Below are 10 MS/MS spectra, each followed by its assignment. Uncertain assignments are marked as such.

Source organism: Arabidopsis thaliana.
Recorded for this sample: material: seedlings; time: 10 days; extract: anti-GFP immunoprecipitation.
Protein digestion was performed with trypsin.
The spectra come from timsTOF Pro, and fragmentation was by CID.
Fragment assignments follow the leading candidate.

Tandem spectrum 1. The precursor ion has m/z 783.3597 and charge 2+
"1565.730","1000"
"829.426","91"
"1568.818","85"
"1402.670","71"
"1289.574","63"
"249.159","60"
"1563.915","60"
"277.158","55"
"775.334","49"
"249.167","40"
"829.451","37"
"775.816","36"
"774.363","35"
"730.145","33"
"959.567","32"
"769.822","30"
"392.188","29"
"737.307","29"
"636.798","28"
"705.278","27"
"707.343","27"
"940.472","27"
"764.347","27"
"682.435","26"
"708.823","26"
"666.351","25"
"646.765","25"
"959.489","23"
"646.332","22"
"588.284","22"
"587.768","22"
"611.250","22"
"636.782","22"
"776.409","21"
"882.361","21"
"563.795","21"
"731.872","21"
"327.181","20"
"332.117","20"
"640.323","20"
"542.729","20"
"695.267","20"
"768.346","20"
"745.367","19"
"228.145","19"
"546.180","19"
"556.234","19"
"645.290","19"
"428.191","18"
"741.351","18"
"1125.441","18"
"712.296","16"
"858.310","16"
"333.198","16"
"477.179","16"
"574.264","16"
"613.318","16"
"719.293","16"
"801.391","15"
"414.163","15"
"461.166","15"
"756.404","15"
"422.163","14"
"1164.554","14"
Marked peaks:
666.35 y5+
829.43 y6+
587.77 y9++
1289.57 y10+
645.29 y10++
1402.67 y11+
277.16 b2+
392.19 b3+
737.31 b6+
940.47 y7-H2O+
636.78 y10-NH3++
719.29 b6-H2O+
882.36 b7-H2O+
249.16 a2+
774.36 parent-H2O++
1565.73 parent+
Ranked matches:
  YLDSEEYAEKYR (prob. 0.90)

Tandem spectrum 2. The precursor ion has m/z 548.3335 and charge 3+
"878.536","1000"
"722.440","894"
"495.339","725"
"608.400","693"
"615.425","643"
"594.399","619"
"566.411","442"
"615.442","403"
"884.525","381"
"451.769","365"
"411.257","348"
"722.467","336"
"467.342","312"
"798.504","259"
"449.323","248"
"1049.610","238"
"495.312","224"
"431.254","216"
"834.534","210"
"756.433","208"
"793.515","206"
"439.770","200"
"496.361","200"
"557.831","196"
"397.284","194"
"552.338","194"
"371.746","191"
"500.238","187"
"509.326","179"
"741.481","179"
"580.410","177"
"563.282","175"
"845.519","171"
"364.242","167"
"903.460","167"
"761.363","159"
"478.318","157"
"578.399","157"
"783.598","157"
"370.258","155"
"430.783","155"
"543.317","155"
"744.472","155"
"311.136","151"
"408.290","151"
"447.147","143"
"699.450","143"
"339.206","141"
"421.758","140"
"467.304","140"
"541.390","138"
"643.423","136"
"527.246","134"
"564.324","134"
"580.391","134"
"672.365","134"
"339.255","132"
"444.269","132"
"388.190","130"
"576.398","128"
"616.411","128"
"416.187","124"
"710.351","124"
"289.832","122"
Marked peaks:
615.43 y6+
744.47 y7+
845.52 y8+
451.77 y9++
1049.61 y10+
495.34 b5+
594.40 b6+
741.48 b7+
798.50 b8+
543.32 b11++
884.53 y9-H2O+
576.40 b6-H2O+
467.34 a5+
566.41 a6+
Ranked matches:
  KGPLVVFGTEGAKIVK (prob. 0.90)

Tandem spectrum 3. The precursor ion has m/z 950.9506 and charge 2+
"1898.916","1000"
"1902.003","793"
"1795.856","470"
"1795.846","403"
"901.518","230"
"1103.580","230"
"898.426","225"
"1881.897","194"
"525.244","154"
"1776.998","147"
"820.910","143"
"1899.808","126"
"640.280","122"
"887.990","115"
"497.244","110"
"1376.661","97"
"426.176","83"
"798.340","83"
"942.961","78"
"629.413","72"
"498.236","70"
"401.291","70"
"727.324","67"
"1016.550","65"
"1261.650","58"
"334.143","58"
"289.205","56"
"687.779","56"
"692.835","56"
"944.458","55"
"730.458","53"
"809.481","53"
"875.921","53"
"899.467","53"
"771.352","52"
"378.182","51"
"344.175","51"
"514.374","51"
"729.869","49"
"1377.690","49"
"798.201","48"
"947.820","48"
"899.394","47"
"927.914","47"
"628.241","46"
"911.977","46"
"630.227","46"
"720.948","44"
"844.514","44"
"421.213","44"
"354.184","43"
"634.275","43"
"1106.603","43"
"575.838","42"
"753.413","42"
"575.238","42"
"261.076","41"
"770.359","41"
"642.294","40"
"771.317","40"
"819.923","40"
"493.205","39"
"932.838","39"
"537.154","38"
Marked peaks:
401.29 y3+
514.37 y4+
629.41 y5+
730.46 y6+
901.52 y8+
1016.55 y9+
1103.58 y10+
1261.65 y12+
1376.66 y13+
819.92 y15++
426.18 b3+
525.24 b4+
798.34 b7+
729.87 y14-NH3++
497.24 a4+
Ranked matches:
  FDYVDSASDGNTDIIIR (prob. 0.99)

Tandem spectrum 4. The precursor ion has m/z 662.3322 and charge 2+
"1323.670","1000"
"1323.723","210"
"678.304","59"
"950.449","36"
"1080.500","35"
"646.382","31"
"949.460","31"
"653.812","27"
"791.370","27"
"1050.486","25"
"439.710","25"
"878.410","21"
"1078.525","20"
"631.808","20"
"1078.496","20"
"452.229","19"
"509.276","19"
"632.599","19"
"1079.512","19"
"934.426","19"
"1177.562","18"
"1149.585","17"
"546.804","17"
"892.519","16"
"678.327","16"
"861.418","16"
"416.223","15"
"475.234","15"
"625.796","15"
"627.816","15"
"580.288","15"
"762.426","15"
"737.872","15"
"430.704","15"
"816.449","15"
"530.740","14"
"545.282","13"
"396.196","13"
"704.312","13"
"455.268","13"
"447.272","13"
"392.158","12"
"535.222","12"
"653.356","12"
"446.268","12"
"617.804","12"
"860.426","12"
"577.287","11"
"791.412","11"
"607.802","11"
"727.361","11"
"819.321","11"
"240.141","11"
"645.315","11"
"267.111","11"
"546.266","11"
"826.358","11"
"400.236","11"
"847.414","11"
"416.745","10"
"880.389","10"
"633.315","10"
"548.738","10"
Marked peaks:
446.27 y4+
646.38 y6+
678.30 b6+
791.37 b7+
396.20 b7++
878.41 b8+
439.71 b8++
949.46 b9+
475.23 b9++
1078.50 b10+
1177.56 b11+
430.70 b8-H2O++
530.74 b10-H2O++
580.29 b11-H2O++
653.81 parent-NH3++
1323.67 parent+
Ranked matches:
  SRDFGDLSAEVK (prob. 0.90)

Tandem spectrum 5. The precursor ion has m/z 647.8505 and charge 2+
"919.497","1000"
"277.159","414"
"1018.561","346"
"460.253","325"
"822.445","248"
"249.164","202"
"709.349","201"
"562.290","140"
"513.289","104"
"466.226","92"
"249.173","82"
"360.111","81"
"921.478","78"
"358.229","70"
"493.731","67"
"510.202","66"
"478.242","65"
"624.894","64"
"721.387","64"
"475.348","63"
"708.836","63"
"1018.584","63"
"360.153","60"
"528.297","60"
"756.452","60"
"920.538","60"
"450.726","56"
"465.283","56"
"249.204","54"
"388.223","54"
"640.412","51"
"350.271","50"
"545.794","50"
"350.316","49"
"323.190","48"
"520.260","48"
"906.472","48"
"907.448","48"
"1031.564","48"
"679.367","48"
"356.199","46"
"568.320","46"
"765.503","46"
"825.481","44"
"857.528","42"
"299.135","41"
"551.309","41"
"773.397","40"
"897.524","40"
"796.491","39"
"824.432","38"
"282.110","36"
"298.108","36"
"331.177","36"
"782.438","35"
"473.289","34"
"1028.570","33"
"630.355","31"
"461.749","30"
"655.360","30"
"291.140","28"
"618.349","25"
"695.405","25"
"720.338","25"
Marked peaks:
562.29 y4+
709.35 y5+
822.45 y6+
919.50 y7+
460.25 y7++
1018.56 y8+
277.16 b2+
473.29 b4+
249.16 a2+
Ranked matches:
  YLVPLFNLC[Carbamidomethyl]R (prob. 0.90)

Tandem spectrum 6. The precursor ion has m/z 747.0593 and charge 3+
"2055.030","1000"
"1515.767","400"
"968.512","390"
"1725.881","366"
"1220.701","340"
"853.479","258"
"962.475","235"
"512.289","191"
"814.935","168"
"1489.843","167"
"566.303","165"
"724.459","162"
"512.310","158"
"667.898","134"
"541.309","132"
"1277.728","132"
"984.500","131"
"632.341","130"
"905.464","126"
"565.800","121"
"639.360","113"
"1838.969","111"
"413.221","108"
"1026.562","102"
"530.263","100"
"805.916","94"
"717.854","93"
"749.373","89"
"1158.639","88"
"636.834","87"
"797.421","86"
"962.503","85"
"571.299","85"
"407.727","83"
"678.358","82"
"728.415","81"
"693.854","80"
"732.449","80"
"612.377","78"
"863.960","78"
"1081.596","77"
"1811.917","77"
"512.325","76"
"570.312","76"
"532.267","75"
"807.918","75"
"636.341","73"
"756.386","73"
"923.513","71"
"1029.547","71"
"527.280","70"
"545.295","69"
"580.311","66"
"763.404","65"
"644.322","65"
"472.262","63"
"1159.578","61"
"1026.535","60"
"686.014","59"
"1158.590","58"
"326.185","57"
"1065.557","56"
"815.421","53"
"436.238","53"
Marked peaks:
326.19 y3+
413.22 y4+
512.29 y5+
853.48 y8+
968.51 y9+
1081.60 y10+
541.31 y10++
1277.73 y12+
639.36 y12++
632.34 y18+++
545.30 b5+
962.48 b9+
530.26 b10++
1158.59 b11+
636.34 b12++
693.85 b13++
527.28 b5-H2O+
749.37 b14-H2O++
805.92 b15-H2O++
905.46 b17-NH3++
Ranked matches:
  KTDTVSLC[Carbamidomethyl]GPVIDEIVVSHVA (prob. 0.90)

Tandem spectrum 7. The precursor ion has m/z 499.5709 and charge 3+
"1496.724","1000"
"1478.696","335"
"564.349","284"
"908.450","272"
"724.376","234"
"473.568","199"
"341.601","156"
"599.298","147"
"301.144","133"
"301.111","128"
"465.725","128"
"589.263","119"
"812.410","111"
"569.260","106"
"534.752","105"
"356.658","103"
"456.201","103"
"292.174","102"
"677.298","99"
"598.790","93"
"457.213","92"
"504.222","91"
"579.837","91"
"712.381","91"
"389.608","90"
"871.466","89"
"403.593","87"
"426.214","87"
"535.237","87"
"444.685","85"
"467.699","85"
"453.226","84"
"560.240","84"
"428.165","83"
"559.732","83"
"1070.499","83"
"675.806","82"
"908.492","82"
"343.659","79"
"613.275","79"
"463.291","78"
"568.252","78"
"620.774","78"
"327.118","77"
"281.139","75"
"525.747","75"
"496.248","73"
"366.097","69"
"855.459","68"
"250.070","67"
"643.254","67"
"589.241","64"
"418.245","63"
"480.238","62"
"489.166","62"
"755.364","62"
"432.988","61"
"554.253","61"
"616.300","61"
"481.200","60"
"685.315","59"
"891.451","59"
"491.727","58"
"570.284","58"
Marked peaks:
463.29 y4+
564.35 y5+
724.38 y6+
908.45 y8+
534.75 y9++
598.79 y10++
589.26 b4+
343.66 b5++
568.25 b9++
675.81 b11++
525.75 y9-H2O++
559.73 b9-NH3++
Ranked matches:
  HYKC[Carbamidomethyl]PSC[Carbamidomethyl]TTSKK (prob. 0.99)

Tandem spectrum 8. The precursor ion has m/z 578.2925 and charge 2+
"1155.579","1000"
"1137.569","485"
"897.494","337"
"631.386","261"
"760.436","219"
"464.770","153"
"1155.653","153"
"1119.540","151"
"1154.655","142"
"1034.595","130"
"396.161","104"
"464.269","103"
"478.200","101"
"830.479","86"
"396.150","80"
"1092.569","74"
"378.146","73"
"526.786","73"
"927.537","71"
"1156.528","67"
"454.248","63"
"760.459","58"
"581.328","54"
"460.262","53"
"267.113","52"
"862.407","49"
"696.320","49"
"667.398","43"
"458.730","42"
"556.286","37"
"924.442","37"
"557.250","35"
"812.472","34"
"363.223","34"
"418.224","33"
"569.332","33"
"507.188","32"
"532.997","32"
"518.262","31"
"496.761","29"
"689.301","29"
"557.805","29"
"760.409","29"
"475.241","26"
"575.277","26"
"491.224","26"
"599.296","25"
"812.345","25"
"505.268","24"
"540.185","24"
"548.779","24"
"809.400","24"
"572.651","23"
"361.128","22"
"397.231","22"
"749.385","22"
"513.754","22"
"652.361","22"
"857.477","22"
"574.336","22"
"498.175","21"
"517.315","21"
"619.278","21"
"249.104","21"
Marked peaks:
631.39 y6+
760.41 y7+
396.16 b4+
378.15 b4-H2O+
507.19 b5-H2O+
1155.58 parent+
Ranked matches:
  HGNSELNSIGK (prob. 0.60)

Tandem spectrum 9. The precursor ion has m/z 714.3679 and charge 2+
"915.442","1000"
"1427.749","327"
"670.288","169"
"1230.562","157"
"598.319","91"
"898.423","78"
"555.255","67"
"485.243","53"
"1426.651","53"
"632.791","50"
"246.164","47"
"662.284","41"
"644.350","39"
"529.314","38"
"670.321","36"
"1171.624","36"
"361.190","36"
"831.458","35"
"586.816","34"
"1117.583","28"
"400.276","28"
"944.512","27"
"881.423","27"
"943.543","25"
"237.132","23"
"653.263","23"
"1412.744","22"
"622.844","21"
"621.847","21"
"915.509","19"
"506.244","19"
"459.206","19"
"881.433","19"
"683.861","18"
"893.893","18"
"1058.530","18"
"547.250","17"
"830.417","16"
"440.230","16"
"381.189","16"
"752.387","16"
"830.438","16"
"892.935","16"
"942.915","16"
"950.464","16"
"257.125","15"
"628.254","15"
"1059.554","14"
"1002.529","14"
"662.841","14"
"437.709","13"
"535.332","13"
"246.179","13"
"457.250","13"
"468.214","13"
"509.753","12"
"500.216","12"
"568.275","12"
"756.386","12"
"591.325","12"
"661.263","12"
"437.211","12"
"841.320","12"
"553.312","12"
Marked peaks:
529.31 y4+
830.42 y6+
1058.53 y8+
1171.62 y9+
257.13 b3+
485.24 b5+
598.32 b6+
468.21 b5-NH3+
881.42 b8-H2O+
Ranked matches:
  NAALDLWDEPKR (prob. 0.90)

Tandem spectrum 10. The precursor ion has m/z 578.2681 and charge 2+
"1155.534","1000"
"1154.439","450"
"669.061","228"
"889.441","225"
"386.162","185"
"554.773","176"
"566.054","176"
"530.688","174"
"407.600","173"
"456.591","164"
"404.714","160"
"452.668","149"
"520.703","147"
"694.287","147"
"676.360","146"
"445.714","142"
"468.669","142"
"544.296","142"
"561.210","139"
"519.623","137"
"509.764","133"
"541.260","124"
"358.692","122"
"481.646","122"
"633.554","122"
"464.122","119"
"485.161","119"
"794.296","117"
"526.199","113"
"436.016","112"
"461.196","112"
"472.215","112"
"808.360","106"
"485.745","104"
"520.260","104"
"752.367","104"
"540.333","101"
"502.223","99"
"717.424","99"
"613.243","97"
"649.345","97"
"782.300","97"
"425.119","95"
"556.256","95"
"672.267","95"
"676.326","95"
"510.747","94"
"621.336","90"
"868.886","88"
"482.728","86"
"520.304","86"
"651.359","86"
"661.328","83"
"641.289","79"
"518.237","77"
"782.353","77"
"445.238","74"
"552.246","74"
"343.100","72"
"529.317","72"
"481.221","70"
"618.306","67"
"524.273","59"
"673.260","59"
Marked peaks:
752.37 y7+
889.44 y8+
461.20 b4+
386.16 b3-H2O+
1155.53 parent+
Ranked matches:
  HEHGTAQYGR (prob. 0.90)